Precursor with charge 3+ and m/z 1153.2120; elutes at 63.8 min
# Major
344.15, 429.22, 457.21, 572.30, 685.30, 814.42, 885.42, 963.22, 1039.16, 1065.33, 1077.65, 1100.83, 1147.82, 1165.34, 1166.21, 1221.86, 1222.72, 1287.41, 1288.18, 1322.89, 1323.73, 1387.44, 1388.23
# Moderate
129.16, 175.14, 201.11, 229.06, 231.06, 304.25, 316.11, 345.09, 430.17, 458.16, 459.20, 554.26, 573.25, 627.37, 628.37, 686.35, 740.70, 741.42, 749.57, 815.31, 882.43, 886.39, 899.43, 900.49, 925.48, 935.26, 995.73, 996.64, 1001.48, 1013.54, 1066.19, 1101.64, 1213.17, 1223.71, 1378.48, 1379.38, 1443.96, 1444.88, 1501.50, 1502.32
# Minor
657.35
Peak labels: 175.14 (y1), 201.11 (a2), 229.06 (b2), 304.25 (y2), 316.11 (a3), 344.15 (b3), 429.22 (a4), 457.21 (b4), 458.16 (b4 M+1), 554.26 (b5-H2O), 572.30 (b5), 573.25 (b5 M+1), 627.37 (y5), 657.35 (a6), 685.30 (b6), 686.35 (b6 M+1), 741.42 (y6), 749.57 (y13++), 814.42 (b7), 815.31 (b7 M+1), 882.43 (y8-NH3 or y23+++), 885.42 (b8), 886.39 (b8 M+1), 899.43 (y8), 900.49 (y8 M+1), 925.48 (y24+++), 935.26 (y16++), 963.22 (y25+++), 1001.48 (y26+++), 1013.54 (y9), 1039.16 (y27+++), 1065.33 (y18++), 1100.83 (y19++), 1165.34 (y20++), 1221.86 (y21++), 1287.41 (y22++), 1322.89 (y23++), 1387.44 (y24++), 1443.96 (y25++), 1501.50 (y26++)
Likeliest peptide: (+42.01)-ADDIDIEAMLEAPYKKDENKLNSANGHEER - confident, 99%
Modifications: acetylation on the N-terminus
Chemical formula: C145H229N41O55S
Theoretical neutral mass: 3456.6103 Da
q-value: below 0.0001
Protein match: RNA-binding protein 39 (Rbm39, Q8VH51)
Measured neutral mass: 3456.614 Da
Residues whose order the peaks leave open: A1-D2, P13-Y14, K15-D17, E18-L21, S23-A24, G26-E28

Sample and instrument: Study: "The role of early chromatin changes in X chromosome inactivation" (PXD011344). Species of origin: Mus musculus. Conditions of this sample: strain: TX1072 female embryonic stem cell line or derived clone; material: embryonic stem cell nuclear extract; extract: anti-FLAG immunoprecipitation, on-bead digest. Proteins were subjected to digestion with trypsin. The peptide ions were fragmented by HCD; the mass spectrometer was Orbitrap Fusion. Fragment m/z values are accurate only to about 0.5.